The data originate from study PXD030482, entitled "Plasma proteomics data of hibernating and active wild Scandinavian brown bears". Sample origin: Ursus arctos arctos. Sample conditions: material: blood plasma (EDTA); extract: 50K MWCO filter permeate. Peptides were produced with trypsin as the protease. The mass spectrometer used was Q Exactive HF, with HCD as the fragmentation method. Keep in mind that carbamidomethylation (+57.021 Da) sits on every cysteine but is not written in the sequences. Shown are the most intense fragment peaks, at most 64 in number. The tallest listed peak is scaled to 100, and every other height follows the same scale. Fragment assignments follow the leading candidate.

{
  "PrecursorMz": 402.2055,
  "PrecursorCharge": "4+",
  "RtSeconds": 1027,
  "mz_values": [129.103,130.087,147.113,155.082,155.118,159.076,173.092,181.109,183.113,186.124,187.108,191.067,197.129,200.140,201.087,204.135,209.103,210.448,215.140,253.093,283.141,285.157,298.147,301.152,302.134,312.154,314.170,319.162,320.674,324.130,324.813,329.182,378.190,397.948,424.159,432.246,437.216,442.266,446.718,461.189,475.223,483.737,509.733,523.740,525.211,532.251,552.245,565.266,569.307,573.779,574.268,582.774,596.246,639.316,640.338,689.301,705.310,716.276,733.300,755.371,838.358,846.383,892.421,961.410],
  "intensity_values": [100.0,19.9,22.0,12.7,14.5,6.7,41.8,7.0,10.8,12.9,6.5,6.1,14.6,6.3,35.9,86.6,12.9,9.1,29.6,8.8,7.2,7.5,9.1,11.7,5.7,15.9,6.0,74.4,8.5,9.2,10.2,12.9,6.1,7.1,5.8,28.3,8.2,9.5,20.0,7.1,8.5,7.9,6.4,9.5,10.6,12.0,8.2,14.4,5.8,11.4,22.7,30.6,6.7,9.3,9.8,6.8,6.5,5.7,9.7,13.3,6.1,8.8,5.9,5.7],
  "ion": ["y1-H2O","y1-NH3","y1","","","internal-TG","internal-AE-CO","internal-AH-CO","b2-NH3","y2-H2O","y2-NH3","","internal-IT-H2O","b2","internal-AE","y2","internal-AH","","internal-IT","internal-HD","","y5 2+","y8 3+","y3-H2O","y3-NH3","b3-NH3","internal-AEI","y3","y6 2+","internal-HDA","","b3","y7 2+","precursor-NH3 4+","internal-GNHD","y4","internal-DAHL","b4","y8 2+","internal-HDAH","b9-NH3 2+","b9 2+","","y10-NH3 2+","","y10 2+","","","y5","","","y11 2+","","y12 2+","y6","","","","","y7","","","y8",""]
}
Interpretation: KAEITGNHDAHLN(+0.98)GK
Certainty: confident
PTMs: deamidation on N13 | Molecular formula: C67H108N22O24 | Theoretical neutral mass: 1604.7907 Da | Error: +1.4 ppm | Intensity explained: 81% | Backbone bonds with an ion: 12 of 14 | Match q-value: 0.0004 | Order not fixed by the main ion series: K1-A2, G6-N7